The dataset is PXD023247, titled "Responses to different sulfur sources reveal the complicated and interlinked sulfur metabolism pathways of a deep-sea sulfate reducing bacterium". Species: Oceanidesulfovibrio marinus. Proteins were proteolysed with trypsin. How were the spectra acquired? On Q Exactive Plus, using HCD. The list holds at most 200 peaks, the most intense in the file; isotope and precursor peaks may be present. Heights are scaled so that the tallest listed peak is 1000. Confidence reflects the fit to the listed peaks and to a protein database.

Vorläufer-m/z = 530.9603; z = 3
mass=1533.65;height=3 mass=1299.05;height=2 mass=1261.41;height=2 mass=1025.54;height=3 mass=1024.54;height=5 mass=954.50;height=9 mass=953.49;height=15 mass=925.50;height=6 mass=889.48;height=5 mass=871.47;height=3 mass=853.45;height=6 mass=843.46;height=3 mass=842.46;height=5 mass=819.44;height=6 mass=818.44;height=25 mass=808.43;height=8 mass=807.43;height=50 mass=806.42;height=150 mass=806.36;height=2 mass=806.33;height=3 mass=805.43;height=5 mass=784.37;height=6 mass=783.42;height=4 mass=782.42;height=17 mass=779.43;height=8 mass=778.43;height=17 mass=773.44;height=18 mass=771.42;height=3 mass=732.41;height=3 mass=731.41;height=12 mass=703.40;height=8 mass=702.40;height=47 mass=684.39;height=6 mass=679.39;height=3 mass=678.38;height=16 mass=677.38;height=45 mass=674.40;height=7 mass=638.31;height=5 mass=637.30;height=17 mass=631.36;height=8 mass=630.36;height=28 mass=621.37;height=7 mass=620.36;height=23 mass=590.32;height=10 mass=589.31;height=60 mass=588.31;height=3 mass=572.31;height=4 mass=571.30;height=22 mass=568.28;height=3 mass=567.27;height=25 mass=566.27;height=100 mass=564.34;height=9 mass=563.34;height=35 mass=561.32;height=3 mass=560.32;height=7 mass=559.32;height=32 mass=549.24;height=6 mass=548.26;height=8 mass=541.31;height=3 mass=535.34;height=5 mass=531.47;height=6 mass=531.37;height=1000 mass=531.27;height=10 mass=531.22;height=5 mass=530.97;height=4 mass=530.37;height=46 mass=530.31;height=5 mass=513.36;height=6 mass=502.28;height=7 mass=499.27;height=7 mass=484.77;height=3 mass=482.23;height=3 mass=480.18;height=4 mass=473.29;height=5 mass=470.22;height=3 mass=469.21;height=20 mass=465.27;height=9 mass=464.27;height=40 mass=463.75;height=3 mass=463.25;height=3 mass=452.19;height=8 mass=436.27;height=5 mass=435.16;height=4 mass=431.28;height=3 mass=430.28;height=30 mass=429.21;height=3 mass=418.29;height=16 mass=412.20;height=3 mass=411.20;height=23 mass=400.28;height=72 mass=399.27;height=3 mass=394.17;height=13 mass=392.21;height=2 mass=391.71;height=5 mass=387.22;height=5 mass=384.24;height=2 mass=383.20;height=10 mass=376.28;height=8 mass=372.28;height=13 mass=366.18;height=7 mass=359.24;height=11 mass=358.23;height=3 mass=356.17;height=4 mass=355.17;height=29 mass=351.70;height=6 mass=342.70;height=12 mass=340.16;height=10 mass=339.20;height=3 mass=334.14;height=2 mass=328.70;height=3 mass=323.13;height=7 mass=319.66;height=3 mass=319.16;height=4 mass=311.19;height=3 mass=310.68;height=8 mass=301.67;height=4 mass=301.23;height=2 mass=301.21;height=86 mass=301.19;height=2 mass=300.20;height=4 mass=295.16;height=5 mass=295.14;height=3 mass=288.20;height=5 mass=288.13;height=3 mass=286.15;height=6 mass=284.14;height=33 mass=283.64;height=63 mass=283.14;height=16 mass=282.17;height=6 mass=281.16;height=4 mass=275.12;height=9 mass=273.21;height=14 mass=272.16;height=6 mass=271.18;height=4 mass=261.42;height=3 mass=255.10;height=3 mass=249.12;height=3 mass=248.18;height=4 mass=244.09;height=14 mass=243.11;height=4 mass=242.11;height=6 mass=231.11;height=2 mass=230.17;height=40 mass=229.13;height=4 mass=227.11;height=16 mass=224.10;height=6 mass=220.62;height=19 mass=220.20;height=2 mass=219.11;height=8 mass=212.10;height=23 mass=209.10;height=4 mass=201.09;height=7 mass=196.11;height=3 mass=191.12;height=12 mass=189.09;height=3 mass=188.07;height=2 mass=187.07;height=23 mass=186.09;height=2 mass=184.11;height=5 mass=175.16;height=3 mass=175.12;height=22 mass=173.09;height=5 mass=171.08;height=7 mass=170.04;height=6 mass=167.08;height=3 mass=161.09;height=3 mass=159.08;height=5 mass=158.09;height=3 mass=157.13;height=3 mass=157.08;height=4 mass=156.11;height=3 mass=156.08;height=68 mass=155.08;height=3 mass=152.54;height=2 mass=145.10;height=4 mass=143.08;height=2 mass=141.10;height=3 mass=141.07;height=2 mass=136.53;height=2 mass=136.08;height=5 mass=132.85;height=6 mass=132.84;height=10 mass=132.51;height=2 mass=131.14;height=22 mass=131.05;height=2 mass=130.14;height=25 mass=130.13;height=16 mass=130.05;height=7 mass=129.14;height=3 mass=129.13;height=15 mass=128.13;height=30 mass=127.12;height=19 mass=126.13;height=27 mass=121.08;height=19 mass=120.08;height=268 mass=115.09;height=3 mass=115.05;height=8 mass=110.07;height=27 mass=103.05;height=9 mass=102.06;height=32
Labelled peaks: 102.06 E immonium; 126.13 reporter ion; 127.12 reporter ion; 128.13 reporter ion; 129.13 reporter ion; 129.14 reporter ion; 130.13 reporter ion; 130.14 reporter ion; 131.14 reporter ion; 158.09 y1-NH3; 175.12 y1; 230.17 cleaved tag; 271.18 y2-NH3; 288.20 y2; 358.23 b1; 359.24 y3; 430.28 y4; 431.28 y4 isotope; 502.28 b3; 541.31 y5-H2O; 559.32 y5; 560.32 y5 isotope; 561.32 a4; 571.30 b4-H2O; 572.31 b4-H2O isotope; 589.31 b4; 590.32 b4 isotope; 630.36 y6; 631.36 y6 isotope; 674.40 a5; 684.39 b5-H2O; 702.40 b5; 703.40 b5 isotope; 731.41 y7; 732.41 y7 isotope; 773.44 b6; 818.44 y8; 819.44 y8 isotope; 842.46 b7-H2O; 843.46 b7-H2O isotope; 871.47 y9-H2O; 889.48 y9
Leading candidate: [TMT6plex]-QSGSLASTAEAAIR - almost certain
Elemental formula: C63[13C]4H116N19[15N]O24
Monoisotopic mass: 1589.8576 Da
Explained intensity: 17%
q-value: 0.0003
Order taken from the database: S2-G3